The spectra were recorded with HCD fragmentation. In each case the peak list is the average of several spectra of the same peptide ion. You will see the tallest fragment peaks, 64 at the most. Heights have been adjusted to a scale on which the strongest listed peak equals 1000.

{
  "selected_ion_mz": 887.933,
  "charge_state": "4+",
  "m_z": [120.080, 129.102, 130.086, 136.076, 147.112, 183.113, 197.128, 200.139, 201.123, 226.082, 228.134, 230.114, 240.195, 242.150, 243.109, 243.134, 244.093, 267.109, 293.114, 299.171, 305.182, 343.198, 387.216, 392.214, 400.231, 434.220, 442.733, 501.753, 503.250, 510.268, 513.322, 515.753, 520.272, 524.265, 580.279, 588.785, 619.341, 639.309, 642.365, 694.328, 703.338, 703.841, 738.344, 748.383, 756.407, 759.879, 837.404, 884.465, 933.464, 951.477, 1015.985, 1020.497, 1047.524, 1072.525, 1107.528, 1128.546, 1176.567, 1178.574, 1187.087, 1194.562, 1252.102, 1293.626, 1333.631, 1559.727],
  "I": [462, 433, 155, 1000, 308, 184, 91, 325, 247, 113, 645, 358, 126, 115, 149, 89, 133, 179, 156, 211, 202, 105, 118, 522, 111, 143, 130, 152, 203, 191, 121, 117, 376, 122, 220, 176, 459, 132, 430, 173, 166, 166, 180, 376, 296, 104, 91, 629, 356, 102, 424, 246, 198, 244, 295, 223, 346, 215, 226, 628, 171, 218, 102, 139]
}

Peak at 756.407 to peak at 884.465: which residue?
The match is glutamine (Q): gap 128.058, residue mass 128.059.

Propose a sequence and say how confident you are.
RKDIENQYETQITQIEHEVSSSGQEVQSSAK [very strong, 99%]

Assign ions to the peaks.
y1+ at 147.112; y3+ at 305.182; y4+ at 392.214; y5+ at 520.272; y6+ at 619.341; y7+ at 748.383; y9+ at 933.464; y10+ at 1020.497; y11+ at 1107.528; y12+ at 1194.562; y13+ at 1293.626; y15+ at 1559.727; y19++ at 1015.985; y20++ at 1072.525; y22++ at 1187.087; b3+ at 400.231; b6+ at 756.407; b7+ at 884.465; b7++ at 442.733; b8+ at 1047.524; b8++ at 524.265; b9+ at 1176.567; b9++ at 588.785; b10++ at 639.309; b11++ at 703.338; b12++ at 759.879; b18++ at 1128.546; y1-H2O+ at 129.102; y1-NH3+ at 130.086; y2-H2O+ at 200.139; y2-NH3+ at 201.123; y5-NH3+ at 503.250; y22-NH3++ at 1178.574; b7-NH3++ at 434.220; b8-NH3++ at 515.753; b9-NH3++ at 580.279; b11-H2O++ at 694.328; internal EN-H2O at 226.082; internal VQ at 228.134; internal TQ at 230.114; internal QI at 242.150; internal NQ at 243.109; internal IE at 243.134; internal EN at 244.093; internal EH at 267.109; internal YE at 293.114; internal TQI at 343.198; imm(Y) at 136.076; b11++ iso1 at 703.841

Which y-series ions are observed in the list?
y1, y3, y4, y5, y6, y7, y9, y10, y11, y12, y13, y15, y19, y20 and y22.

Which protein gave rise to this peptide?
Keratin, type I cytoskeletal 9 (KRT9, P35527), residues 338 to 368.

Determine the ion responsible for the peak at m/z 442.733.
You are looking at b7++ at m/z 442.733, which corresponds to the first 7 residues (RKDIENQ), charge 2+.